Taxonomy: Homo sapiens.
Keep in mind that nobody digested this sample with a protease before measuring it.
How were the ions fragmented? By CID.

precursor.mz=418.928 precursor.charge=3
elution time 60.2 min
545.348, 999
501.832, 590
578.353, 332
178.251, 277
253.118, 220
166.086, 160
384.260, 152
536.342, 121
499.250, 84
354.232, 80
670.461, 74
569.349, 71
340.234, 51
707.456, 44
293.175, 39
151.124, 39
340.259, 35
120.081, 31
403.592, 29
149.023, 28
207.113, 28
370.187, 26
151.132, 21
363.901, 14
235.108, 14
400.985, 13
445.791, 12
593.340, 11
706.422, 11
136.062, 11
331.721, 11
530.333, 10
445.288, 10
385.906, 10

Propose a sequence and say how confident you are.
VPRPVLRALSF
Chance of being right: 0.99
Alternative assignments: nothing close

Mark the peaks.
166.086 → y1
253.118 → y2
593.340 → y5
706.422 → y6
578.353 → y10²⁺
385.906 → y10³⁺
331.721 → b6²⁺
445.288 → b8²⁺
501.832 → b9²⁺
545.348 → b10²⁺
235.108 → y2-H2O
569.349 → y10-H2O²⁺
536.342 → b10-H2O²⁺
120.081 → Imm-F